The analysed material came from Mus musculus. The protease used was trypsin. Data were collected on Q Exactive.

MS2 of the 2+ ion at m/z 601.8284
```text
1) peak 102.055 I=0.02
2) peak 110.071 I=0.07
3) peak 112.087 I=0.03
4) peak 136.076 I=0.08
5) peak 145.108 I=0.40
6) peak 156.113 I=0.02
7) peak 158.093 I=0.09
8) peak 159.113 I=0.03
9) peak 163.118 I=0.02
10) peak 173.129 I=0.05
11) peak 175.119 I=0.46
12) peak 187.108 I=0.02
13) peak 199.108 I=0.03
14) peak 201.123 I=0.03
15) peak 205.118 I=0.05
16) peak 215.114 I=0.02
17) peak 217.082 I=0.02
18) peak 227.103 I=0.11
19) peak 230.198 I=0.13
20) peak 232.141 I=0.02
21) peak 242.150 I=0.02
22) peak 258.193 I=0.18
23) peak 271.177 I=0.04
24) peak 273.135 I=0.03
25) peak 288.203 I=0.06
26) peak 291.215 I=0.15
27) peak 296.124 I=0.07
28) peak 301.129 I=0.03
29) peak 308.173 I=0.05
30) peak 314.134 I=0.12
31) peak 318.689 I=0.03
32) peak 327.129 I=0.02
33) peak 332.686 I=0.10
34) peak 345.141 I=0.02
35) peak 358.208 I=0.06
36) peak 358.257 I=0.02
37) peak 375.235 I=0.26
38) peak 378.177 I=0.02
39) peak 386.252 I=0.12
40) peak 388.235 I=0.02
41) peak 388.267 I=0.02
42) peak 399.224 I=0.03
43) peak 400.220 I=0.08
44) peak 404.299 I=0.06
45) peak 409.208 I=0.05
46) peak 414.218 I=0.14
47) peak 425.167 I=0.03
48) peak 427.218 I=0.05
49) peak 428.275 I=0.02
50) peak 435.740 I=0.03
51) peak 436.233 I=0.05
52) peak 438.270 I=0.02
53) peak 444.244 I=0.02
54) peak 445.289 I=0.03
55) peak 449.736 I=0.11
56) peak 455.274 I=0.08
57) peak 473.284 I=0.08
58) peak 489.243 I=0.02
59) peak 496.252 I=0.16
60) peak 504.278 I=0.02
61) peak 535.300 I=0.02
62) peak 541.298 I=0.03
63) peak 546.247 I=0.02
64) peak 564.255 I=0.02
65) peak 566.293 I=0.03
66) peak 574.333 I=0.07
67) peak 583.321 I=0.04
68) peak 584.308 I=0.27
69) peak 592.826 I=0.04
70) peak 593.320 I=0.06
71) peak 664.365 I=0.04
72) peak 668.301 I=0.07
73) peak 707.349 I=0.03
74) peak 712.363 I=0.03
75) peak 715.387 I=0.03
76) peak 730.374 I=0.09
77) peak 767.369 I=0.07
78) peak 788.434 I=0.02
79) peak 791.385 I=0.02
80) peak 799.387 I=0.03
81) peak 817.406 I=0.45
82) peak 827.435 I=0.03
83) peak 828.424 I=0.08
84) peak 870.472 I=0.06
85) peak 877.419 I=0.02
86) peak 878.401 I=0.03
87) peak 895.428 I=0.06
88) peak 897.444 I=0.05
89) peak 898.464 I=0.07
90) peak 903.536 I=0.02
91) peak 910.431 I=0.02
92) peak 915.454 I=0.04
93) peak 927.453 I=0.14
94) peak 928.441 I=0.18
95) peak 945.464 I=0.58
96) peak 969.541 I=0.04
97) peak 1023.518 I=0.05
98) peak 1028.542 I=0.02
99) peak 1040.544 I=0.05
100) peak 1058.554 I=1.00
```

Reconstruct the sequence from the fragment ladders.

The precursor's neutral mass is 1201.642 Da, given m/z 601.8284 and charge 2+.

y ladder, read from the C-terminal end, beginning with water plus a proton (19.018):
y1 175.119: +156.101 = R
y2 288.203: +113.084 = L/I
y3 375.235: +87.032 = S
y4 504.278: +129.043 = E
y6 730.374: +226.096 = possibly E + P
y7 817.406: +87.032 = S
y8 945.464: +128.058 = Q
The last y ion falls 257.19 short of MH+, which corresponds to L/I with the terminal +144.10

b series, read from the N-terminus, starting from a proton (1.007):
b1 258.193: +257.186 = L/I with the terminal +144.10
b2 386.252: +128.059 = Q
b3 473.284: +87.032 = S
b ion 828.424: +355.140 = a gap that this step does not resolve
b ion 915.454: +87.030 = S
b ion 1028.542: +113.088 = L/I
From: last b ion; to: whole peptide (MH+ - H2O); difference: 156.10 = R

Reading, N- to C-terminus: (+144.10)-LQS<226.096>ESLR (unresolved stretches are given as masses). Read L as L or I.

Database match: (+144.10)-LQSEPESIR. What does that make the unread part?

Gap 226.096 -> EP (226.095)
The whole peptide comes to 1201.642 Da, against 1201.642 measured.

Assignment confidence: 0.99
Peak identities: 945.464 y8; 175.119 y1; 817.406 y7; 145.108 cleaved tag; 375.235 y3; 928.441 y8-NH3; 258.193 b1; 927.453 y8-H2O; 230.198 a1; 314.134 internal-SEP; 386.252 b2; 227.103 internal-EP; 730.374 y6; 158.093 y1-NH3; 455.274 b3-H2O; 473.284 b3; 828.424 b6; 296.124 internal-SEP-H2O; 593.320 precursor-NH3(2+); 358.208 y3-NH3; 288.203 y2; 173.129 internal-SI-CO; 409.208 y7(2+); 897.444 b7-H2O; 427.218 internal-PESI; 271.177 y2-NH3; 915.454 b7; 583.321 y5-H2O; 592.826 precursor-H2O(2+); 201.123 internal-SI; 199.108 internal-EP-CO; 445.289 a3; 712.363 y6-H2O; 112.087 imm. R-NH3; 799.387 y7-H2O; 358.257 a2; 345.141 internal-QSE; 217.082 internal-SE; 504.278 y4; 327.129 internal-QSE-H2O; 102.055 imm. E; 1028.542 b8